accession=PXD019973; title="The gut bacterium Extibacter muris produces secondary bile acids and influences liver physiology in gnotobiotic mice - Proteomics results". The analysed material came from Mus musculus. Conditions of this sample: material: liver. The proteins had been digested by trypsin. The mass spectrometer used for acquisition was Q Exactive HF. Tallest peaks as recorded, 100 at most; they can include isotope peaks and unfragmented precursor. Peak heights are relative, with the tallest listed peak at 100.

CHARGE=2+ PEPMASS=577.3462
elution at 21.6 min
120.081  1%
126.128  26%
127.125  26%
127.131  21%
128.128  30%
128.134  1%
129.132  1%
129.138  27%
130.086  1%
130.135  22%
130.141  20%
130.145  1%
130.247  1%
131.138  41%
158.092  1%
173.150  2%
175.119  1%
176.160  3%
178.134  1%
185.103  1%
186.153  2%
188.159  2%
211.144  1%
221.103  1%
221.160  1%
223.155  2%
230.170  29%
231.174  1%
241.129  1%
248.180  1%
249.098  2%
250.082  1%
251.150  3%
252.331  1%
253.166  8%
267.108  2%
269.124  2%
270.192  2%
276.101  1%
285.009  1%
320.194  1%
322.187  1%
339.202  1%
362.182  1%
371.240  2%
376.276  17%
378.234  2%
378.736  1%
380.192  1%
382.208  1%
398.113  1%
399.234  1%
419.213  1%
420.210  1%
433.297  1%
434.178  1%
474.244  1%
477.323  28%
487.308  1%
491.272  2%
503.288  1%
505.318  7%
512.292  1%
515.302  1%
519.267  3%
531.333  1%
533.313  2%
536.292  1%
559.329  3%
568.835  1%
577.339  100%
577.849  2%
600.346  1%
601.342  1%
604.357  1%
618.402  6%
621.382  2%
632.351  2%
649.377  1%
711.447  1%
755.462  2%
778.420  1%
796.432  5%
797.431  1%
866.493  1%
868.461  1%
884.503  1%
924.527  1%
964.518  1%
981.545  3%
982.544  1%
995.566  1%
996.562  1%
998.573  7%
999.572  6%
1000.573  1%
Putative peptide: IREHLEK[TMT6plex]
Posterior probability: 0.98
Modified residues: a TMT 6/10/11-plex tag on K7
Intensity explained: 60%
Observed mass: 1152.678 Da
Fragment matches: 126.128 = tag reporter, 127.125 = tag reporter, 127.131 = tag reporter, 128.128 = tag reporter, 128.134 = tag reporter, 129.132 = tag reporter, 129.138 = tag reporter, 130.135 = tag reporter, 130.141 = tag reporter, 130.145 = tag reporter, 131.138 = tag reporter, 230.170 = whole tag, 231.174 = whole tag 13C, 253.166 = b2-NH3, 270.192 = b2, 362.182 = int EHL-H2O, 371.240 = a3, 376.276 = y1, 378.234 = y4²⁺, 378.736 = y4²⁺ 13C, 380.192 = int EHL, 382.208 = b3-NH3, 399.234 = b3, 487.308 = y2-H2O, 505.318 = y2, 512.292 = y6-NH3²⁺, 519.267 = b4-NH3, 536.292 = b4, 568.835 = p-NH3²⁺, 618.402 = y3, 621.382 = a5, 632.351 = b5-NH3, 649.377 = b5, 755.462 = y4, 778.420 = b6, 866.493 = y5-H2O, 884.503 = y5